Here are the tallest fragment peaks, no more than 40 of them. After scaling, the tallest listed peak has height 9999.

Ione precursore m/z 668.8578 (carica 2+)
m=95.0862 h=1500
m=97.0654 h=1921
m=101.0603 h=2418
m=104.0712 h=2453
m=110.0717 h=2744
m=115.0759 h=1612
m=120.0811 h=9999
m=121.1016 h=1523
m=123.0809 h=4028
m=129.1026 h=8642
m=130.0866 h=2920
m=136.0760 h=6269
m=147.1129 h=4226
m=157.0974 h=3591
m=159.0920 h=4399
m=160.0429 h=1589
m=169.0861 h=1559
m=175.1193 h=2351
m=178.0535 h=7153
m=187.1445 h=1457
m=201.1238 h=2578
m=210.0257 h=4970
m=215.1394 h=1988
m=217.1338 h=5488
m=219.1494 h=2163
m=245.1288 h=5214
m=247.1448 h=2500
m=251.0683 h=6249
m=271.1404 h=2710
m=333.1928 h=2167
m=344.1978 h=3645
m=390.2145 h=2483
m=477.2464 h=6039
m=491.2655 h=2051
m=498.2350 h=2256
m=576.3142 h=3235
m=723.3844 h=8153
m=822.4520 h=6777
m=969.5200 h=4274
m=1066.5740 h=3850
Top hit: VGNPFVFVSGWK
Match confidence: almost certain
Other contenders: none close
Mods: none; Mass error: +2.6 ppm; Explained intensity: 64%; Bonds covered: 10 of 11; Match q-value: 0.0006
Annotation:
m=95.0862 h=1500 <unknown>
m=97.0654 h=1921 <unknown>
m=101.0603 h=2418 <unknown>
m=104.0712 h=2453 <unknown>
m=110.0717 h=2744 <unknown>
m=115.0759 h=1612 <unknown>
m=120.0811 h=9999 <imm(F)>
m=121.1016 h=1523 <unknown>
m=123.0809 h=4028 <unknown>
m=129.1026 h=8642 <a2>
m=130.0866 h=2920 <y1-NH3>
m=136.0760 h=6269 <unknown>
m=147.1129 h=4226 <y1>
m=157.0974 h=3591 <b2>
m=159.0920 h=4399 <imm(W)>
m=160.0429 h=1589 <unknown>
m=169.0861 h=1559 <unknown>
m=175.1193 h=2351 <unknown>
m=178.0535 h=7153 <unknown>
m=187.1445 h=1457 <unknown>
m=201.1238 h=2578 <unknown>
m=210.0257 h=4970 <unknown>
m=215.1394 h=1988 <unknown>
m=217.1338 h=5488 <internal-PF-CO>
m=219.1494 h=2163 <internal-FV-CO>
m=245.1288 h=5214 <internal-PF>
m=247.1448 h=2500 <internal-FV>
m=251.0683 h=6249 <unknown>
m=271.1404 h=2710 <b3>
m=333.1928 h=2167 <y2>
m=344.1978 h=3645 <internal-PFV>
m=390.2145 h=2483 <y3>
m=477.2464 h=6039 <y4>
m=491.2655 h=2051 <internal-PFVF>
m=498.2350 h=2256 <b5-NH3>
m=576.3142 h=3235 <y5>
m=723.3844 h=8153 <y6>
m=822.4520 h=6777 <y7>
m=969.5200 h=4274 <y8>
m=1066.5740 h=3850 <y9>

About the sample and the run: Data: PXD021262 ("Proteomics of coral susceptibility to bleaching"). The proteins underwent trypsin digestion. How were the spectra acquired? On Q Exactive, using HCD.